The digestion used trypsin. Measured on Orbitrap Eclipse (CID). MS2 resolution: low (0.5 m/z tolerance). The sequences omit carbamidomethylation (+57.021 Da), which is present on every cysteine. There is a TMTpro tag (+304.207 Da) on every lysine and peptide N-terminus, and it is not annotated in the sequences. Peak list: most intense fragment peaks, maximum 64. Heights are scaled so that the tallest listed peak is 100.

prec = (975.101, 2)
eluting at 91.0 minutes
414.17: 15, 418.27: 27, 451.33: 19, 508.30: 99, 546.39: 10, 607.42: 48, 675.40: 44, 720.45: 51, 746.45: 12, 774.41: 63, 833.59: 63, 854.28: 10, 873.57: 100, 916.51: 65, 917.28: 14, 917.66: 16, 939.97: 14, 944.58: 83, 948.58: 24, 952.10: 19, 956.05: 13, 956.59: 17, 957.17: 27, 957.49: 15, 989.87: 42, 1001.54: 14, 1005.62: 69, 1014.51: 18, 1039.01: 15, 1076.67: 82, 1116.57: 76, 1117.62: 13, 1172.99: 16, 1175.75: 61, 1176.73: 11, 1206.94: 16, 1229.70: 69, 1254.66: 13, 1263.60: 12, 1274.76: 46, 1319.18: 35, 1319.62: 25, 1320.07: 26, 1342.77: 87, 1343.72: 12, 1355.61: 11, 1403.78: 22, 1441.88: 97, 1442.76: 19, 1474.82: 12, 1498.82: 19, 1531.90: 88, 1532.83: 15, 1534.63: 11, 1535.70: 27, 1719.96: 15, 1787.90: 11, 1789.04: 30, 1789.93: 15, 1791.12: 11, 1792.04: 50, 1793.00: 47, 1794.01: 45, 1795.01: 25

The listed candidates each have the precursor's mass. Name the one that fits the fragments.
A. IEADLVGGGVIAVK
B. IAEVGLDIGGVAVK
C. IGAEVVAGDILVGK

Candidate C: IGAEVVAGDILVGK.

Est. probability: 99%
Marked peaks: 418.27 (b(1)); 451.33 (y(1)); 508.30 (y(2)); 546.39 (b(3)); 607.42 (y(3)); 675.40 (b(4)); 720.45 (y(4)); 746.45 (a(5)); 774.41 (b(5)); 833.59 (y(5)); 873.57 (b(6)); 944.58 (b(7)); 948.58 (y(6)); 1001.54 (b(8)); 1005.62 (y(7)); 1076.67 (y(8)); 1116.57 (b(9)); 1117.62 (b(9) iso1); 1175.75 (y(9)); 1176.73 (y(9) iso1); 1229.70 (b(10)); 1274.76 (y(10)); 1342.77 (b(11)); 1343.72 (b(11) iso1); 1403.78 (y(11)); 1441.88 (b(12)); 1442.76 (b(12) iso1); 1474.82 (y(12)); 1498.82 (b(13)); 1531.90 (y(13)); 1532.83 (y(13) iso1)